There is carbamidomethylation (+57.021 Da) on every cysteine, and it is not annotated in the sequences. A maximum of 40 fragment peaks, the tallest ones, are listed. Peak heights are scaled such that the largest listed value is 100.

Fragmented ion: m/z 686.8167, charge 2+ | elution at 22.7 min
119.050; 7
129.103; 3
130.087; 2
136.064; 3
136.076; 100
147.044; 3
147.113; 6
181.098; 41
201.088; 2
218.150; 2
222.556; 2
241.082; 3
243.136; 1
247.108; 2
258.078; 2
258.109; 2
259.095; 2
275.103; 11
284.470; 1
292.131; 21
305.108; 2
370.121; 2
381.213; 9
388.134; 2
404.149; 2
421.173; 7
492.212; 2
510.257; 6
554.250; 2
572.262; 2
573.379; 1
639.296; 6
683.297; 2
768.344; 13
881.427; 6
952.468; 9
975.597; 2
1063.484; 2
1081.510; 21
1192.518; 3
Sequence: YQEAIEEEYAK [99%]
Mods: none | Elemental formula: C61H89N13O23 | Theoretical neutral mass: 1371.6194 Da | Precursor mass error: -0.4 ppm | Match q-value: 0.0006 | Source protein: RPEL repeat protein (SMACR_07386, A0A8S8ZGV9) | Species: Sordaria macrospora | Neutral mass: 1371.619 Da
Peaks accounted for:
119.050; 7 = unassigned
129.103; 3 = y1-H2O
130.087; 2 = y1-NH3
136.064; 3 = unassigned
136.076; 100 = imm(Y)
147.044; 3 = unassigned
147.113; 6 = y1
181.098; 41 = unassigned
201.088; 2 = int(EA)
218.150; 2 = y2
222.556; 2 = unassigned
241.082; 3 = int(EE-H2O)
243.136; 1 = int(IE)
247.108; 2 = unassigned
258.078; 2 = unassigned
258.109; 2 = int(QE)
259.095; 2 = int(EE)
275.103; 11 = b2-NH3
284.470; 1 = unassigned
292.131; 21 = b2
305.108; 2 = unassigned
370.121; 2 = unassigned
381.213; 9 = y3
388.134; 2 = int(EEE)
404.149; 2 = b3-NH3
421.173; 7 = b3
492.212; 2 = b4
510.257; 6 = y4
554.250; 2 = unassigned
572.262; 2 = unassigned
573.379; 1 = unassigned
639.296; 6 = y5
683.297; 2 = unassigned
768.344; 13 = y6
881.427; 6 = y7
952.468; 9 = y8
975.597; 2 = unassigned
1063.484; 2 = y9-H2O
1081.510; 21 = y9
1192.518; 3 = unassigned

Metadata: The sample was sourced from Sordaria macrospora. Sample conditions: genotype: wild type; medium: SWG medium. The protease here was trypsin. Acquisition: HCD on Q Exactive HF.